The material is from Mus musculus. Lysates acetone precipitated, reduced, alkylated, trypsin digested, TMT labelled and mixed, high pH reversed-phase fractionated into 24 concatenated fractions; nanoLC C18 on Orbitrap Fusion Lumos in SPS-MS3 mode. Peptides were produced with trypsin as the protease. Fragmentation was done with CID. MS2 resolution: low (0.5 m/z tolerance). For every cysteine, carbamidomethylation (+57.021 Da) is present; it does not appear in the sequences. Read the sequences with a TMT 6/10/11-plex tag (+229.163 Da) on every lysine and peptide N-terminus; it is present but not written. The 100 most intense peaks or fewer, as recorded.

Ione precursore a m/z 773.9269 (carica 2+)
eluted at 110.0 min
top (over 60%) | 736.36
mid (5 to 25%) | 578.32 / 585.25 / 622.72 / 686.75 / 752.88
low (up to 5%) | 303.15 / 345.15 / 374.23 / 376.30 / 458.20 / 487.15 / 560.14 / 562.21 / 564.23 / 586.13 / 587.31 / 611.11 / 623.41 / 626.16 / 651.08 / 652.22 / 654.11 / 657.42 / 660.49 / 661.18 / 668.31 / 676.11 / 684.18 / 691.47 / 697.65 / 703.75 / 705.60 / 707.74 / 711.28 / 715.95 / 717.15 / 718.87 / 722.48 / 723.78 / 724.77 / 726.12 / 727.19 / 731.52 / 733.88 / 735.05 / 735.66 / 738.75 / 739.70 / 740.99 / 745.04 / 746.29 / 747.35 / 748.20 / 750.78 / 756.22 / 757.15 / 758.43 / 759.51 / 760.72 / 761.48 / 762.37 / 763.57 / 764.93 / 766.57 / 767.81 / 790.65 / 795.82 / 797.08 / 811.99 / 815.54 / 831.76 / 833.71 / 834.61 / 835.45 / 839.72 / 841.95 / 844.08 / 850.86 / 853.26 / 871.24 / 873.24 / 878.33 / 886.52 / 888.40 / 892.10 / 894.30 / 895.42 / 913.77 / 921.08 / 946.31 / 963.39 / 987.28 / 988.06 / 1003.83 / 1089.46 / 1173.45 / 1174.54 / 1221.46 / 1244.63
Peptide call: DIPAFLTWAQVG
Chance of being right: 90%
Other contenders: none close
Modified residues: only the fixed ones
Calculated monoisotopic mass: 1545.8394 Da
Precursor error: -0.1 ppm
Intensity explained: 17%
Bonds covered: 6 of 11
Protein: Telomerase-binding protein EST1A (Smg6, P61406)
Residues: 1407-1418
Measured neutral mass: 1545.839 Da
Peak assignments: 458.20 = b2+, 560.14 = y5+, 622.72 = b9++, 661.18 = y6+, 686.75 = b10++, 764.93 = parent-H2O++, 886.52 = b6+, 1089.46 = y10+, 1173.45 = b8+, 1174.54 = b8+ 13C, 1244.63 = b9+